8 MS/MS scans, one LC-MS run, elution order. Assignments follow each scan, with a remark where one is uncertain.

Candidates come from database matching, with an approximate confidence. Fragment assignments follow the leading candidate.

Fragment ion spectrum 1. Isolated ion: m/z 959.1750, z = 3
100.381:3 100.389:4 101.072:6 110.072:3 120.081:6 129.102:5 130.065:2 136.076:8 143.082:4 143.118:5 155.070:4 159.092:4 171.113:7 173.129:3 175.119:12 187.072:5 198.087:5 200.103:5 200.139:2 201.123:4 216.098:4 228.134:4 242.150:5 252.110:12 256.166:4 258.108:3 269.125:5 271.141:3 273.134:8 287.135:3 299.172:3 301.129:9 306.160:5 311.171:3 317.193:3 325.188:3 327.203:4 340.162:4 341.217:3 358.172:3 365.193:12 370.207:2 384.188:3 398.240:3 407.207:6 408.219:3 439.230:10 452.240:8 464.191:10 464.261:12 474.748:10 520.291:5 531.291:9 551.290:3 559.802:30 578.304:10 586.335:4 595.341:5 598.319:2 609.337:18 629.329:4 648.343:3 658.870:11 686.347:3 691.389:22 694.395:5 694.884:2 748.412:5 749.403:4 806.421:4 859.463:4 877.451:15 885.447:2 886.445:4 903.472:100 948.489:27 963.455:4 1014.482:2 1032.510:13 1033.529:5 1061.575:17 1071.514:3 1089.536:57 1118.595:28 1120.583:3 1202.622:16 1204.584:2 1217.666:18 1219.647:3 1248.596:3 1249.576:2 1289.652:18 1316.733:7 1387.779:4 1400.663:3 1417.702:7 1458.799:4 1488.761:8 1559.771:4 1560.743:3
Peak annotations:
ion	m/z
y1	175.119
y2	306.160
y3	407.207
y4	520.291
y6	749.403
y7	806.421
y8	903.472
y8++	452.240
y9	1032.510
y10	1089.536
y11	1202.622
y12	1289.652
y13	1417.702
y14	1488.761
y15	1559.771
b2	252.110
b3	365.193
b4	464.261
b5	578.304
b6	691.389
b7	748.412
b8	877.451
b8++	439.230
b9	948.489
b9++	474.748
b10	1061.575
b10++	531.291
b11	1118.595
b11++	559.802
b12	1217.666
b12++	609.337
b13	1316.733
b13++	658.870
b14	1387.779
b14++	694.395
b15	1458.799
y8-NH3	886.445
b11-NH3++	551.290
internal AA	143.082
internal IG-CO	143.118
internal IG	171.113
internal SI-CO	173.129
internal GE	187.072
internal QS-H2O	198.087
internal AQ	200.103
internal NI-CO	200.139
internal SI	201.123
internal QS	216.098
internal NI	228.134
internal QL	242.150
internal GVV	256.166
internal GEA	258.108
internal AQS-H2O	269.125
internal AAQ	271.141
internal AQS	287.135
internal LVN	327.203
internal AIGV	341.217
internal AAQS	358.172
internal VAAQ	370.207
internal PGTQ	384.188
internal PGTQLT	598.319
imm. Q	101.072
imm. H	110.072
Peptide: (+57.02)-GHLVNIGEAIGVVAAQSIGEPGTQLTMR (confidence 55%); or GH(+57.02)LVNIGEAIGVVAAQSIGEPGTQLTMR (confidence 20%)
The doubt is over which residue is modified.

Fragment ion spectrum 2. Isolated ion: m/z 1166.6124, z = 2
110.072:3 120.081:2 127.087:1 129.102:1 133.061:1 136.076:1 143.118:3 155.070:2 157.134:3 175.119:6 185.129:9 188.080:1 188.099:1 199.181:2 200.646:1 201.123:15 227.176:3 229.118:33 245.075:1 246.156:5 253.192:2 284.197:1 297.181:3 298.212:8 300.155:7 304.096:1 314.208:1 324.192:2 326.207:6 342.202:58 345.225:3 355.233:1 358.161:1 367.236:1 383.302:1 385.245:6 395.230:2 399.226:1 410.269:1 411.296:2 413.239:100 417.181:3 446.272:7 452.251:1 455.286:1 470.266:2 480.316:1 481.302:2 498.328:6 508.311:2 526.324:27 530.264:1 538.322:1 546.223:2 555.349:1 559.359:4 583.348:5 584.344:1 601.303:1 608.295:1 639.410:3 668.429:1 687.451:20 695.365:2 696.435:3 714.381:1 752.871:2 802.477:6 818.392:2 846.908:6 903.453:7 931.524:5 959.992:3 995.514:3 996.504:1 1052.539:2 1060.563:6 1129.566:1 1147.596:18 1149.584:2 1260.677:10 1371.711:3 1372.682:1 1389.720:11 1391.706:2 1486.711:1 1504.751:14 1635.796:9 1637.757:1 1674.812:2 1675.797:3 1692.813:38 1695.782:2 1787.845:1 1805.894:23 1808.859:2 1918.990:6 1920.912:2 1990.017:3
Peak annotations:
ion	m/z
y1	175.119
y2	246.156
y3	345.225
y4	446.272
y5	559.359
y6	687.451
y7	802.477
y8	931.524
y9	1060.563
y10	1147.596
y11	1260.677
y12	1389.720
y12++	695.365
y13	1504.751
y13++	752.871
y14	1635.796
y14++	818.392
y15	1692.813
y15++	846.908
y16	1805.894
y16++	903.453
y17	1918.990
y17++	959.992
y18	1990.017
y18++	995.514
b2	229.118
b3	342.202
b4	413.239
b5	526.324
b6	639.410
b7	696.435
y12-H2O	1371.711
y15-H2O	1674.812
y15-NH3	1675.797
b3-H2O	324.192
b4-H2O	395.230
b5-H2O	508.311
a2	201.123
a3	314.208
a4	385.245
a5	498.328
internal IA-CO	157.134
internal IA	185.129
internal II-CO	199.181
internal II	227.176
internal DE	245.075
internal ILG	284.197
internal IIA	298.212
internal GMD	304.096
internal AILG	355.233
internal DEL	358.161
internal IIAI	411.296
internal LGMD	417.181
Peptide: DIIAILGMDELSEEDKLTVAR at M+1 (confidence 99%)

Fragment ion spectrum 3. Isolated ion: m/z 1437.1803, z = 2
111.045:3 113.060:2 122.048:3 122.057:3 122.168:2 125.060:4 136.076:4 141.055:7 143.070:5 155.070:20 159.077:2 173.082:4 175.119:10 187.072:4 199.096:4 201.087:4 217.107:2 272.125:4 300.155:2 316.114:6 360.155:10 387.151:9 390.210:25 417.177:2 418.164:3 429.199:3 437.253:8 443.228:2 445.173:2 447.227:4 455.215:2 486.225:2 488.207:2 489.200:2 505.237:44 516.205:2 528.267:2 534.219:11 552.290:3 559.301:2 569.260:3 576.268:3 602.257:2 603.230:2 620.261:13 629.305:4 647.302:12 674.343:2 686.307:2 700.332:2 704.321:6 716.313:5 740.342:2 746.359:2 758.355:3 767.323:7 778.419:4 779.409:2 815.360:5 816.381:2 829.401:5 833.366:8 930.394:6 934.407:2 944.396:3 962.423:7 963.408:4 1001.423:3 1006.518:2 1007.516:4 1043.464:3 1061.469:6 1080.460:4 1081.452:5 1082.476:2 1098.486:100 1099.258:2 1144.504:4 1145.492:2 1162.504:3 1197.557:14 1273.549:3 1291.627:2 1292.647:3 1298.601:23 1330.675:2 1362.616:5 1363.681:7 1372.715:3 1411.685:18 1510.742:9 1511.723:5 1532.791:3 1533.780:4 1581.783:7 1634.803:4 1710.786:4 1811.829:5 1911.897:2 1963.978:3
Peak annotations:
ion	m/z
y1	175.119
y3	390.210
y4	505.237
y5	620.261
y6	767.323
y7	930.394
y8	1001.423
y9	1098.486
y10	1197.557
y11	1298.601
y12	1411.685
y13	1510.742
y14	1581.783
b2	187.072
b3	316.114
b4	387.151
b5	534.219
b6	647.302
b7	704.321
b8	833.366
b9	962.423
b10	1061.469
b11	1162.504
b13	1362.616
y4-NH3	488.207
y5-H2O	602.257
y5-NH3	603.230
y9-H2O	1080.460
y9-NH3	1081.452
b5-H2O	516.205
b6-H2O	629.305
b7-H2O	686.307
b8-H2O	815.360
b9-H2O	944.396
b10-H2O	1043.464
b11-H2O	1144.504
b12-H2O	1273.549
a2	159.077
internal AE	201.087
internal AEA	272.125
internal LGE	300.155
internal LGEE	429.199
internal FLGE	447.227
imm. Y	136.076
Peptide: DAEAFLGEEVTEAVITVPAYFN(+0.98)DSQR at M+1 (confidence 90%)

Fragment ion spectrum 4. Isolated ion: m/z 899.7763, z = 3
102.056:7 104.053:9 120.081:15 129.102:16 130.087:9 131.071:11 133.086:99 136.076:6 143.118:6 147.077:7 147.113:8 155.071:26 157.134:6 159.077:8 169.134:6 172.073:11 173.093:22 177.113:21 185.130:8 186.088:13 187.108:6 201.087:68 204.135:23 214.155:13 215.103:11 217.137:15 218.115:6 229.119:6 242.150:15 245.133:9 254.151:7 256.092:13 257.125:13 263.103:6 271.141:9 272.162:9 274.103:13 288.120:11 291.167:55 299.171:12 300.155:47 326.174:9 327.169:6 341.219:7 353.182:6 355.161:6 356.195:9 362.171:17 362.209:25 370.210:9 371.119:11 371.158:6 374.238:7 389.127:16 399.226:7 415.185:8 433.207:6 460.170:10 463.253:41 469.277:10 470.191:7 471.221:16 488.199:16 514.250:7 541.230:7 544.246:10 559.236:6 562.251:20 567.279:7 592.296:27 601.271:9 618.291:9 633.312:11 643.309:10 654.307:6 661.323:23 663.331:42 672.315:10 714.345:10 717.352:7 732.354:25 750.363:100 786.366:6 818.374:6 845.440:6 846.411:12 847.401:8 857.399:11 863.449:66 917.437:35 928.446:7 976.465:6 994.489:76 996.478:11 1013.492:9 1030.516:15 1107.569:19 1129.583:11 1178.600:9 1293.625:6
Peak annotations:
ion	m/z
y1	147.113
y2	204.135
y3	291.167
y4	362.209
y5	463.253
y6	592.296
y7	663.331
y8	750.363
y9	863.449
y10	994.489
y11	1107.569
y12	1178.600
y13	1293.625
b2	201.087
b3	300.155
b5	562.251
b6	661.323
b7	732.354
b8	846.411
b9	917.437
b10	1030.516
b11	1129.583
y1-H2O	129.102
y1-NH3	130.087
y2-NH3	187.108
y9-H2O	845.440
y10-H2O	976.465
y15-H2O++	717.352
b5-H2O	544.246
b6-H2O	643.309
b7-H2O	714.345
b10-NH3	1013.492
a2	173.093
a3	272.162
internal AI-CO	157.134
internal GT	159.077
internal AI	185.130
internal AN	186.088
internal DV	215.103
internal IM-CO	217.137
internal EV	229.119
internal IM	245.133
internal DGT-H2O	256.092
internal ANA	257.125
internal FD	263.103
internal DGT	274.103
internal TDA	288.120
internal NAI	299.171
internal VANA	356.195
internal VFD	362.171
internal ANAI	370.210
internal AIVD	399.226
internal FDVA	433.207
imm. E	102.056
imm. M	104.053
imm. F	120.081
Peptide: AEVFDVANAIVDGTDAIMLSAETASGK at M+2 (confidence 99%)

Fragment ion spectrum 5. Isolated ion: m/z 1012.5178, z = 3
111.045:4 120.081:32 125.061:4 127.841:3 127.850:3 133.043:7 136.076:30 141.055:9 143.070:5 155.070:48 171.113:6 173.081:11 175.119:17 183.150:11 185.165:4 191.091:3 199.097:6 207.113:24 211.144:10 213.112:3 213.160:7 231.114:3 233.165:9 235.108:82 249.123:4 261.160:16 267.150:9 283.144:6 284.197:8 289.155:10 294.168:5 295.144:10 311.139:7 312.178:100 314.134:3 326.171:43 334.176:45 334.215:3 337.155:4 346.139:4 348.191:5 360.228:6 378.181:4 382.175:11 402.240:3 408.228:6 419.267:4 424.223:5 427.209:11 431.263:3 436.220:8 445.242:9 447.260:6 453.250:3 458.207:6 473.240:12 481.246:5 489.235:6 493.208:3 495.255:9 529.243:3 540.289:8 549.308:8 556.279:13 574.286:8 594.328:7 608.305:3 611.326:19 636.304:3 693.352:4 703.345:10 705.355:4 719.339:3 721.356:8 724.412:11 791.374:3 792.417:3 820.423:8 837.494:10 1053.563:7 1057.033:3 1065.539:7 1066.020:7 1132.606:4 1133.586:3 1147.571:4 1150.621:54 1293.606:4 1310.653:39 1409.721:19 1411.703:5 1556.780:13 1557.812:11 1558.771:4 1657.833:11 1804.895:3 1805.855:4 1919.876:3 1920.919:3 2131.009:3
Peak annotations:
ion	m/z
y1	175.119
y2	312.178
y3	427.209
y4	540.289
y5	611.326
y6	724.412
y7	837.494
y9	1053.563
y10	1150.621
y11	1310.653
y12	1409.721
y13	1556.780
y14	1657.833
y15	1804.895
y18++	1065.539
b2	235.108
b3	334.176
b4	447.260
b5	594.328
y2-H2O	294.168
y10-H2O	1132.606
y10-NH3	1133.586
y14-H2O++	820.423
y18-NH3++	1057.033
a2	207.113
a4	419.267
internal AV	171.113
internal PL-CO	183.150
internal VL-CO	185.165
internal PL	211.144
internal VL	213.160
internal FT-H2O	231.114
internal LF-CO	233.165
internal FT	249.123
internal LF	261.160
internal FF-CO	267.150
internal FY-CO	283.144
internal AVL	284.197
internal FF	295.144
internal FY	311.139
internal PSE	314.134
internal PLD	326.171
internal TFV	348.191
internal VLF	360.228
internal LFF	408.228
internal AVLF	431.263
internal FFY	458.207
internal PLDF	473.240
internal YPLD	489.235
internal PLDFT	574.286
internal PLDFTF	721.356
imm. F	120.081
imm. C(cam)	133.043
imm. Y	136.076
Peptide: YAVLFFYPLDFTFVC(+57.02)PSELIALDHR at M+2 (confidence 99%)

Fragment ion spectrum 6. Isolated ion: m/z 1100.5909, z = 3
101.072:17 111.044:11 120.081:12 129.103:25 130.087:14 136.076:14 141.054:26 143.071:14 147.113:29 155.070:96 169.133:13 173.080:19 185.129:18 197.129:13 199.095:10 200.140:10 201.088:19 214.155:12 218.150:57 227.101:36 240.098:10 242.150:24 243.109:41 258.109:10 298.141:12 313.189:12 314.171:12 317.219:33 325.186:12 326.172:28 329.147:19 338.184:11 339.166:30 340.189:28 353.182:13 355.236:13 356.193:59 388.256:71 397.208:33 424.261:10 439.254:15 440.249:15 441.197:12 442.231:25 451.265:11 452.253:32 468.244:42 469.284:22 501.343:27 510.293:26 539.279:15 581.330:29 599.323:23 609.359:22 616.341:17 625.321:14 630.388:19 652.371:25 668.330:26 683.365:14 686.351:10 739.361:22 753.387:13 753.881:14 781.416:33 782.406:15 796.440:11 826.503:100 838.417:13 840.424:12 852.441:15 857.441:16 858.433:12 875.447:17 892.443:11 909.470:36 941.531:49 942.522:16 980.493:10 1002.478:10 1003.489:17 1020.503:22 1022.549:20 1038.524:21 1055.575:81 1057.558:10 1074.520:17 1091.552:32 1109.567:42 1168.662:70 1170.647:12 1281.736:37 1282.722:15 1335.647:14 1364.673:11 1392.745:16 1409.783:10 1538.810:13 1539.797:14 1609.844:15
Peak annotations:
ion	m/z
y1	147.113
y2	218.150
y3	317.219
y4	388.256
y5	501.343
y6	630.388
y8	826.503
y9	941.531
y10	1055.575
y11	1168.662
y12	1281.736
y13	1409.783
b2	243.109
b3	356.193
b4	469.284
b5	616.341
b8	875.447
b9	1038.524
b10	1109.567
b12	1335.647
y1-H2O	129.103
y1-NH3	130.087
y2-H2O	200.140
y15-H2O++	796.440
b3-H2O	338.184
b3-NH3	339.166
b4-H2O	451.265
b4-NH3	452.253
b5-NH3	599.323
b6-NH3	686.351
b8-H2O	857.441
b8-NH3	858.433
b9-H2O	1020.503
b10-H2O	1091.552
a1	101.072
internal PV-CO	169.133
internal AL	185.129
internal PV	197.129
internal AE	201.088
internal QL-CO	214.155
internal PE	227.101
internal EQ-H2O	240.098
internal QL	242.150
internal EQ	258.109
internal APE	298.141
internal GALA	313.189
internal LAE	314.171
internal PVE	326.172
internal AEQ	329.147
internal PEI	340.189
internal QLL	355.236
internal PEIG	397.208
internal PVEI	439.254
internal DPVE	441.197
internal LAEQ	442.231
internal PEIGA	468.244
internal PVEIA	510.293
internal PEIGAL	581.330
internal PVEIAV	609.359
imm. F	120.081
imm. Y	136.076
Peptide: QNLLFSATYAPEIGALAEQLLNDPVEIAVAK at M+1 (confidence 99%)

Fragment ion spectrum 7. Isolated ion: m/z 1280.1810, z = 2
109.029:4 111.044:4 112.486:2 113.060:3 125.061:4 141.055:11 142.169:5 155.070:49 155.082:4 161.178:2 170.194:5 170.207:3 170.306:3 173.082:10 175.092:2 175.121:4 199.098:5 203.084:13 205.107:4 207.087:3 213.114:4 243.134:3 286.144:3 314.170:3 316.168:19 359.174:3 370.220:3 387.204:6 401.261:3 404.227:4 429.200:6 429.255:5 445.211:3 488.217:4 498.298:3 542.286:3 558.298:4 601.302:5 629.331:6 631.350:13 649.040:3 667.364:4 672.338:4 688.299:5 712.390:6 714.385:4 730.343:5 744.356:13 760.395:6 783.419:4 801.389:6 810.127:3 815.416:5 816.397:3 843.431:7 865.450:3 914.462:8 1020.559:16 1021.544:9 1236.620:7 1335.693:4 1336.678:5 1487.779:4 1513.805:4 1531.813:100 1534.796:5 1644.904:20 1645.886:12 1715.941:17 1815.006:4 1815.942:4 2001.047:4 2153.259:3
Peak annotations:
ion	m/z
y1	175.121
y3	404.227
y5	631.350
y6	760.395
y8	1020.559
y10	1236.620
y11	1335.693
y13	1531.813
y14	1644.904
y15	1715.941
y16	1815.006
y18	2001.047
b2	203.084
b3	316.168
b4	429.255
b5	558.298
b6	629.331
b7	744.356
b8	843.431
b9	914.462
y3-NH3	387.204
y13-H2O	1513.805
a2	175.092
a4	401.261
internal LE	243.134
internal LEA	314.170
internal LEAD	429.200
Peptide: MALLEADVALPVVTDFIEQVTQR at M+1 (confidence 99%)

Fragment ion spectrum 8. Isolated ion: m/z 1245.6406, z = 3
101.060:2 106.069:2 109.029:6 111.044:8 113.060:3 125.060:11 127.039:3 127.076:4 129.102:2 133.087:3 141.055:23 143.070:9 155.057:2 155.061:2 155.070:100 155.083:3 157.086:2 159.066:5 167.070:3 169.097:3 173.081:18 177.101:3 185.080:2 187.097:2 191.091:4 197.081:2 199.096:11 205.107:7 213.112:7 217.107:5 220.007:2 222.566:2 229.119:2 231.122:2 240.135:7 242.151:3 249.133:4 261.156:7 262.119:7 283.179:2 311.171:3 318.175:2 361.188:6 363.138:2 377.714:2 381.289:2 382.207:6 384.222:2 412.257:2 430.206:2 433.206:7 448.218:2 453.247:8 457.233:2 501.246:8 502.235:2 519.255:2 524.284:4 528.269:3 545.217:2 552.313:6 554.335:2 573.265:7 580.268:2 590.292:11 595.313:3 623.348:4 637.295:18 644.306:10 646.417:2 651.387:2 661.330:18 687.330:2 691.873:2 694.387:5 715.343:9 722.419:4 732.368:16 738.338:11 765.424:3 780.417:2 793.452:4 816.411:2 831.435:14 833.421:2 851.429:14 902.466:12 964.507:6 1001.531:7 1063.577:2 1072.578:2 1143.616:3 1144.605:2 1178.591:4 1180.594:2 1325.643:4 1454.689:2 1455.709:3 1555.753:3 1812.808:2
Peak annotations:
ion	m/z
y2	261.156
y4	433.206
y4++	217.107
y5	580.268
y6	637.295
y7	738.338
y8	851.429
y9	964.507
y10	1063.577
y11	1178.591
y14	1555.753
b2	262.119
b3	361.188
b4	448.218
b5	519.255
b6	590.292
b7	661.330
b8	732.368
b9	831.435
b10	902.466
b11	1001.531
b12	1072.578
b13	1143.616
y1-H2O	129.102
y8-H2O	833.421
b4-H2O	430.206
b5-H2O	501.246
a1	177.101
internal AAP	240.135
internal AAV	242.151
internal AAPA	311.171
internal PAAAA	382.207
internal PAAAAA	453.247
Peptide: (+57.02)-FGVSAAAAVAVAAPAAAAAVVEEQTEFDVILTGFGDNK (confidence 70%)

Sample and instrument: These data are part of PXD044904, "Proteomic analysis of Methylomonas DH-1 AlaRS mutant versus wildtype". The material is from Methylomonas sp. Experimental condition: strain: DH-1; material: cells; medium: nitrate mineral salts medium with 20% methane. The protein sample was treated with trypsin for digestion. Acquisition details: instrument Q Exactive Plus, fragmentation HCD.